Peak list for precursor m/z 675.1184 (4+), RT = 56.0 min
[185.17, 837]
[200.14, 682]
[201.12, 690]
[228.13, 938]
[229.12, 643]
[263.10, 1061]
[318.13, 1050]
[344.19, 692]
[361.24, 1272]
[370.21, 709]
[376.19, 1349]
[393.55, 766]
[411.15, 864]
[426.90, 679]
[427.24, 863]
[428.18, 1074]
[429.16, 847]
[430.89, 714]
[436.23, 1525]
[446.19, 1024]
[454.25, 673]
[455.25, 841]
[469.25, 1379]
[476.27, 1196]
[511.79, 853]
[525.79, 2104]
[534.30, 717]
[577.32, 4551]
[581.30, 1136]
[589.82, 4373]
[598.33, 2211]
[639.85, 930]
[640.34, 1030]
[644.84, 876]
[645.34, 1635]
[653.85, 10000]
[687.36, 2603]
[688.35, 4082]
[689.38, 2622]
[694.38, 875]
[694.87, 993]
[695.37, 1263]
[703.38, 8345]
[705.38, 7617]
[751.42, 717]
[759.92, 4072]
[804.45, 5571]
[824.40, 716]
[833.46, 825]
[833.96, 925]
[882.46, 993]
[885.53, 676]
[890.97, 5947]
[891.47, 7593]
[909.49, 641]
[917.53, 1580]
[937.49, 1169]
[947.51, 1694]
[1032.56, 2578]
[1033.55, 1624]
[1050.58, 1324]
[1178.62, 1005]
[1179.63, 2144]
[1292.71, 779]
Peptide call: KATDRDHLLQQVLFDLVQTDTIK, confident, 99%
Chemical formula: C119H197N33O38; Intensity explained: 87%; Backbone bonds with an ion: 15 of 22; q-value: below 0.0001; Observed mass: 2696.444 Da; Order not fixed by the main ion series: K1-A2, T3-H7, T21-K23
Ions assigned: 361.24 (y3); 476.27 (y4); 577.32 (y5); 705.38 (y6); 804.45 (y7); 917.53 (y8); 1032.56 (y9); 1179.63 (y10); 1292.71 (y11); 200.14 (b2); 824.40 (b7); 937.49 (b8); 469.25 (b8++); 1050.58 (b9); 525.79 (b9++); 1178.62 (b10); 589.82 (b10++); 393.55 (b10+++); 653.85 (b11++); 436.23 (b11+++); 703.38 (b12++); 759.92 (b13++); 833.46 (b14++); 890.97 (b15++); 947.51 (b16++); 687.36 (y6-H2O); 688.35 (y6-NH3); 344.19 (y6-H2O++); 1033.55 (b9-NH3); 581.30 (b10-NH3++); 644.84 (b11-H2O++); 645.34 (b11-NH3++); 694.38 (b12-H2O++); 694.87 (b12-NH3++); 751.42 (b13-NH3++); 882.46 (b15-NH3++); 909.49 (a8); 201.12 (internal DL-CO); 228.13 (internal QV); 229.12 (internal DL); 263.10 (internal FD); 318.13 (internal TDT); 370.21 (internal LQQ); 376.19 (internal LFD); 446.19 (internal QTDT); 695.37 (b12-NH3++ isotope); 833.96 (b14++ isotope); 891.47 (b15++ isotope)

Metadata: The sample was obtained from Salmonella enterica subsp. enterica serovar Cerro. Recorded for this sample: strain: Cerro 87; material: cell lysate pull-down; medium: LB; treatment: PT-modified DNA probe B12 pull-down. For digestion, trypsin was used. The data come from Q Exactive.